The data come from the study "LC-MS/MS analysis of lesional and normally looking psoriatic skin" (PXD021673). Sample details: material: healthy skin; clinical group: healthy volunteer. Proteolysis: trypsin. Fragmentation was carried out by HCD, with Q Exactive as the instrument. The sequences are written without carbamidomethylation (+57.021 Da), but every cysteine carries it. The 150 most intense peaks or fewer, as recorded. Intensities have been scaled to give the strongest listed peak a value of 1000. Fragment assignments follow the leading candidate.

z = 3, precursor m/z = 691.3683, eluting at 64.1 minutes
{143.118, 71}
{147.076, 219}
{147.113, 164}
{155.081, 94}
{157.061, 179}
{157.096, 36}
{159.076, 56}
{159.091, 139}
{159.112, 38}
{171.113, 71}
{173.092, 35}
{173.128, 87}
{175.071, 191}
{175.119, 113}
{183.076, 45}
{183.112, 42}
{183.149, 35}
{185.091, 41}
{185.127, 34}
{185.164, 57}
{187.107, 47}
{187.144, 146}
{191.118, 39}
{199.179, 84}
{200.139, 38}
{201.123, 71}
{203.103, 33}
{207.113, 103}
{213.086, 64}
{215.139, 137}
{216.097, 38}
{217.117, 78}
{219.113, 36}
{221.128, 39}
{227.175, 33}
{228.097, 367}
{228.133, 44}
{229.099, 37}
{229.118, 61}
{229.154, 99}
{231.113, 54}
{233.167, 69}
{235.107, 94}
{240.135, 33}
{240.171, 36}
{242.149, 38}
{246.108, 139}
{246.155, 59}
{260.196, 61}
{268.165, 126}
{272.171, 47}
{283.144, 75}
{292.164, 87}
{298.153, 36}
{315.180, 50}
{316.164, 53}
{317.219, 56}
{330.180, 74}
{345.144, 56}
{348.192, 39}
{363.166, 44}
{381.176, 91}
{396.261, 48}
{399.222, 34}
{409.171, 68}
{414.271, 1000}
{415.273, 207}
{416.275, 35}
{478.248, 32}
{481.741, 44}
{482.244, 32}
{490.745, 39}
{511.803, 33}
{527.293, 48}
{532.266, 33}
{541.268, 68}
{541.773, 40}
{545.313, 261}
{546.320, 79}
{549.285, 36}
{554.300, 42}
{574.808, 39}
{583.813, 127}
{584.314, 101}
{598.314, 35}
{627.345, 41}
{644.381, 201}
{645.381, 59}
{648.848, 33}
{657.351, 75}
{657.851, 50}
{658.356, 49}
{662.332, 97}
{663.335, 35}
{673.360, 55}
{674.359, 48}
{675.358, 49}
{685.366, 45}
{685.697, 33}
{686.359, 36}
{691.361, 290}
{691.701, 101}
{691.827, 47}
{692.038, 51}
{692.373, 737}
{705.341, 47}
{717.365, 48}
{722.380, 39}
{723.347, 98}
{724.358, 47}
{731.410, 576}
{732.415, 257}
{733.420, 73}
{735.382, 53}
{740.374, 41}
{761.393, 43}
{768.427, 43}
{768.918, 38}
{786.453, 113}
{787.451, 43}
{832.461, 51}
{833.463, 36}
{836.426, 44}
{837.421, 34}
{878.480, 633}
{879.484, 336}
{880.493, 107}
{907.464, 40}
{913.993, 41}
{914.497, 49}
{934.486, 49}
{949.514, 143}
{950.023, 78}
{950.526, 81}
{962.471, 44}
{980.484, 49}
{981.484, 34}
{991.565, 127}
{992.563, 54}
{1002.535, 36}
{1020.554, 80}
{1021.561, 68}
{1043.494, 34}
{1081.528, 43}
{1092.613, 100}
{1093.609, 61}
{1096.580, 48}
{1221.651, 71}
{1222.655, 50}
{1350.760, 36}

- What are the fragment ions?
  y1 at 147.113 | y2 at 260.196 | y3 at 317.219 | y3^2 at 159.112 | y4 at 414.271 | y5 at 545.313 | y6 at 644.381 | y7 at 731.410 | y8 at 878.480 | y9 at 991.565 | y10 at 1092.613 | y11 at 1221.651 | y13^2 at 768.427 | y14^2 at 832.461 | y15^2 at 913.993 | y16^2 at 949.514 | b2 at 175.071 | b3 at 246.108 | b4 at 409.171 | b6 at 723.347 | b8 at 980.484 | b8^2 at 490.745 | b9 at 1081.528 | b9^2 at 541.268 | y4-18 at 396.261 | y6-17 at 627.345 | b2-18 at 157.061 | b3-18 at 228.097 | b6-18 at 705.341 | b8-18 at 962.471 | b8-18^2 at 481.741 | b9-18^2 at 532.266 | b11-18^2 at 662.332 | a2 at 147.076 | a4 at 381.176 | p-18^3 at 685.366 | int(GL-28) at 143.118 | int(PG) at 155.081 | int(SA) at 159.076 | int(GL) at 171.113 | int(SV) at 187.107 | int(TL-28) at 187.144 | int(AY-28) at 207.113 | int(TL) at 215.139 | int(MP) at 229.099 | int(AY) at 235.107 | int(PGL) at 268.165 | int(YK) at 292.164 | int(KW) at 315.180 | int(LFS-18) at 330.180 | int(LFS) at 348.192 | int(YKW) at 478.248 | int(AYKW) at 549.285 | immonium W at 159.091 | y4 iso1 at 415.273 | y4 iso2 at 416.275 | b8-18^2 iso1 at 482.244 | b9^2 iso1 at 541.773 | y5 iso1 at 546.320 | y6 iso1 at 645.381 | p-18^3 iso1 at 685.697 | y7 iso1 at 732.415 | y7 iso2 at 733.420 | y8 iso1 at 879.484 | y8 iso2 at 880.493 | y15^2 iso1 at 914.497 | y16^2 iso1 at 950.023 | y16^2 iso2 at 950.526 | b8 iso1 at 981.484 | y9 iso1 at 992.563 | y10 iso1 at 1093.609 | y11 iso1 at 1222.655

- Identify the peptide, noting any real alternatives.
  SSAYKWKETLFSVMPGLK - very high